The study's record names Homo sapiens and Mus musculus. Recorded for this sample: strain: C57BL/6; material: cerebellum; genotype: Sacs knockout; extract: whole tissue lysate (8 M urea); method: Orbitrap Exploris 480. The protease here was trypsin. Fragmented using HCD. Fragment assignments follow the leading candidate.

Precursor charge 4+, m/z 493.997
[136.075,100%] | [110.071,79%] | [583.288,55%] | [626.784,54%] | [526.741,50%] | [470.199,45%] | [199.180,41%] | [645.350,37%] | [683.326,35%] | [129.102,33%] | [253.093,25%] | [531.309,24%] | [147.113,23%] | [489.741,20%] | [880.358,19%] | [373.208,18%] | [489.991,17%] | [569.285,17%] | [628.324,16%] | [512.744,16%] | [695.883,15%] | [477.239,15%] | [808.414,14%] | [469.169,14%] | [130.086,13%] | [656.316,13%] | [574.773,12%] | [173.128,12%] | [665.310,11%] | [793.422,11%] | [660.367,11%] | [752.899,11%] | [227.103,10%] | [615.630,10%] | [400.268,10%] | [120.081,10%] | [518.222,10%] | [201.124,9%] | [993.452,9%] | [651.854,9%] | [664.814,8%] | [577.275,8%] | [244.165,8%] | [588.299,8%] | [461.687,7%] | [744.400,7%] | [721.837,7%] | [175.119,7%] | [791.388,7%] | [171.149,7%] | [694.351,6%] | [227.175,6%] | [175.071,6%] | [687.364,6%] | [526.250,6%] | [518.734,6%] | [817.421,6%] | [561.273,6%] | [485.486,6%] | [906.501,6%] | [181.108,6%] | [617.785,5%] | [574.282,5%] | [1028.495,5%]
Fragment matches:
mz,ion
147.113,y1
244.165,y2
400.268,y3
531.309,y4
645.350,y5
808.414,y6
660.367,y10^2+
695.883,y11^2+
752.899,y12^2+
817.421,y13^2+
253.093,b2
469.169,b4
470.199,b8^2+
526.741,b9^2+
583.288,b10^2+
664.814,b11^2+
721.837,b12^2+
577.275,b14^3+
129.102,y1-18
130.086,y1-17
628.324,y5-17
791.388,y6-17
651.854,y10-17^2+
744.400,y12-17^2+
461.687,b8-17^2+
518.222,b9-17^2+
574.282,b10-18^2+
574.773,b10-17^2+
489.741,p-17^4+
199.180,int. IL-28
227.175,int. IL
110.071,imm. H
136.075,imm. Y
489.991,p-17^4+ 13C
665.310,b11^2+ 13C
Potential peptides:
1. HDSENAERILYNMRPK (confidence 0.99)
Mods: none
Molecular formula: C83H133N27O27S
Precursor neutral mass: 1971.959 Da
Order not fixed by the main ion series: H1-D2, E7-R8
Further peaks fit a co-eluting peptide: SQIHDIVLVGGSTR (3+), giving y1 175.119, y5 477.239, b6 694.351, b7 793.422, b8 906.501